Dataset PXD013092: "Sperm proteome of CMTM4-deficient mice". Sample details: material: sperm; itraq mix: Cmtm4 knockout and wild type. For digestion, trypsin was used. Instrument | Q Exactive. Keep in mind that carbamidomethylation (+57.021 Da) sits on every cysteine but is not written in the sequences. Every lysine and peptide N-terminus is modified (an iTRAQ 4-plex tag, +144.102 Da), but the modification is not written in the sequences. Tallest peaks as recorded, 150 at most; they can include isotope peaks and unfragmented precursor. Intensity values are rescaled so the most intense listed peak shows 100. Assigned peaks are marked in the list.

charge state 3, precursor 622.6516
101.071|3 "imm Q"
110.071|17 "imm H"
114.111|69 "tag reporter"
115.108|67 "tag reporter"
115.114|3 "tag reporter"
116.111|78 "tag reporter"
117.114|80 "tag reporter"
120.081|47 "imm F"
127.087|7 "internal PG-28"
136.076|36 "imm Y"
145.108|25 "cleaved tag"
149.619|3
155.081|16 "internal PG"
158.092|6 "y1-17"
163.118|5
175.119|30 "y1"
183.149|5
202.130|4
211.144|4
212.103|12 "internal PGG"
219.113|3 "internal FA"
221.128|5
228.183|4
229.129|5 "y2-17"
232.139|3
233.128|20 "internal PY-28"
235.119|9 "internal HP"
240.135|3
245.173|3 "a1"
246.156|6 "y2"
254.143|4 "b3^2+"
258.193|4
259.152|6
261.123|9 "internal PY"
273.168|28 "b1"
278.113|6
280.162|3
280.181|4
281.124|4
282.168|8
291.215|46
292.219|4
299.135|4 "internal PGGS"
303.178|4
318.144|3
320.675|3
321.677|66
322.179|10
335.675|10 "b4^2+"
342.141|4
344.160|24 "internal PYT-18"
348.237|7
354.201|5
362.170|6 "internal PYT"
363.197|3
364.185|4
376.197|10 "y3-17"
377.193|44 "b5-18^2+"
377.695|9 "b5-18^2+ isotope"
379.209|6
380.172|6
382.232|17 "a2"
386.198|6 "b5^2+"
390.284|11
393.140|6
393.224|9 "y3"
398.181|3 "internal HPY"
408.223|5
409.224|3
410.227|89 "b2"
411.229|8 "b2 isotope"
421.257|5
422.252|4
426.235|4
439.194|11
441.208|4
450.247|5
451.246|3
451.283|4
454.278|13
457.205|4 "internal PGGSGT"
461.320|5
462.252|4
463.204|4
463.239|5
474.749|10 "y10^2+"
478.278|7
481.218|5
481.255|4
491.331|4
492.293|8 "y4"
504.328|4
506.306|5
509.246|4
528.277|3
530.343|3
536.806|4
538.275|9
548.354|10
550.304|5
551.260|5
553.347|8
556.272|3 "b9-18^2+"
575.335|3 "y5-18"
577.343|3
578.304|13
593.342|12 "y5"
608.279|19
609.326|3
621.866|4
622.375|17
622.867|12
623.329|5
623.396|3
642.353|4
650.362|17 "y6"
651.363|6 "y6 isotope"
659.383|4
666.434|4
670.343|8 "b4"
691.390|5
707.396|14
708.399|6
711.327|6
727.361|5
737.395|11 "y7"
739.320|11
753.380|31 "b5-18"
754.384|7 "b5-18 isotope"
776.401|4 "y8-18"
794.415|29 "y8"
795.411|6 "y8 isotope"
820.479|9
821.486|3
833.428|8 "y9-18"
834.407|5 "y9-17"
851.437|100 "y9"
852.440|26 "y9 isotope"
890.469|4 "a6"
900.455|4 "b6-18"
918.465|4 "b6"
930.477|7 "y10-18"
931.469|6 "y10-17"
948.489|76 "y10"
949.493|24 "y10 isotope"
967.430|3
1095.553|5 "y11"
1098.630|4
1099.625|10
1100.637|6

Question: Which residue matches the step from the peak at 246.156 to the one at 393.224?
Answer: The separation is 147.068, consistent with phenylalanine (F) at residue mass 147.068.

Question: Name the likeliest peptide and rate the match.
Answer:
1. QHPYTFPGGSGTVFAR, high, 99%

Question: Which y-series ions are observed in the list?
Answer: y1, y2, y3, y4, y5, y6, y7, y8, y9, y10 and y11.

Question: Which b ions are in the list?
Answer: b1, b2, b3, b4, b5 and b6.

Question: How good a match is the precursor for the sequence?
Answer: Calculated m/z: 622.6520; error: -0.7 ppm.

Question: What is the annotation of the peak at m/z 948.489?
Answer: m/z 948.489 is assigned as y10, that is, the last 10 residues (PGGSGTVFAR), charge 1+.